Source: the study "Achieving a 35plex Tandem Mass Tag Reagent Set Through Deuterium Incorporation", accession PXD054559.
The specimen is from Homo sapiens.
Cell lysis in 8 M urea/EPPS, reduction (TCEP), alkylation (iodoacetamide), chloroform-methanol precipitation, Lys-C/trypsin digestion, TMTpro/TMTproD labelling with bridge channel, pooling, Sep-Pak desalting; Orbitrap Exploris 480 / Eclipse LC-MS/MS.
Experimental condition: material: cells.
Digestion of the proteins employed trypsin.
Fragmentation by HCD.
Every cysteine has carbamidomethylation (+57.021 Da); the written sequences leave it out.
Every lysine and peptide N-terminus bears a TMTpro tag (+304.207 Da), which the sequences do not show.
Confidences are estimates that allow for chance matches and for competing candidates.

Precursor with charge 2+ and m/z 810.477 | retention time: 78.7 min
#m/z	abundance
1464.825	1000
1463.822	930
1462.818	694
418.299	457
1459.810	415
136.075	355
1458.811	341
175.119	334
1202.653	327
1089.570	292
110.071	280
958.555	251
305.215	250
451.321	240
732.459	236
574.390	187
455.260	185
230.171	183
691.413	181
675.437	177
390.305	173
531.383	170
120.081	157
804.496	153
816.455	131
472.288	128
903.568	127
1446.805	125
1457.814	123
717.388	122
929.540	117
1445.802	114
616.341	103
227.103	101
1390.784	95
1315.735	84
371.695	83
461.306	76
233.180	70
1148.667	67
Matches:
* LICLVTGSPSIR: 99%
Modifications: only the fixed ones; Elemental formula: C65[13C]7H127N17[15N]2O20S; Theoretical neutral mass: 1618.9401 Da; Backbone bonds with an ion: 8 of 11; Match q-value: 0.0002; Protein: Aspartate--tRNA ligase, mitochondrial (DARS2, Q6PI48); Residues: 588-599; Precursor neutral mass: 1618.939 Da; Residues the ladder does not order: G7-S8, P9-I11
Fragment matches: {"y1": 175.12, "cleaved tag": 305.22, "a1": 390.31, "b1": 418.30, "y4-NH3": 455.26, "y4": 472.29, "b2": 531.38, "y6": 616.34, "b3": 691.41, "y7": 717.39, "b4": 804.50, "y8": 816.46, "b5": 903.57, "y9": 929.54, "y10": 1089.57, "b8": 1148.67, "y11": 1202.65}